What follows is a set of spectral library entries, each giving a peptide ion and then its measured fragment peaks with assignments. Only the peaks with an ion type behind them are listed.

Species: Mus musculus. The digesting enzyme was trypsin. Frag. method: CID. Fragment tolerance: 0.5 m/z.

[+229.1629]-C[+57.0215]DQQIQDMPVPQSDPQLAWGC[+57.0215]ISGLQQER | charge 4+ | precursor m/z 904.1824
633.06,5(b3)  673.33,19(y5 or b9++)  722.90,34(b10++)  730.11,44(y6)  731.18,6(y6 isotope)
761.05,18(b4)  874.24,21(b5)  875.33,9(b5 isotope)  878.97,10(b13++)  1085.31,49(y19++)
1090.45,25(y9)  1117.21,9(b7)  1147.35,16(y10)  1183.53,100(y21++)  1248.32,37(b8)
1249.45,19(b8 isotope)  1370.63,5(y24++)  1444.44,20(b10)  1445.46,13(b10 isotope)
Est. probability: 99%

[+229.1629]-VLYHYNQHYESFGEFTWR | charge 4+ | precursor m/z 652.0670
361.12,12(y2)  371.73,15(b4++)  462.12,19(y3)  526.30,100(b10+++)  555.44,62(b11+++)
666.34,71(b14+++)  715.45,27(b9-H2O++ or b15+++)  789.33,15(b10++)  823.51,21(b11-H2O++)  942.32,18(y7)
Est. probability: 99%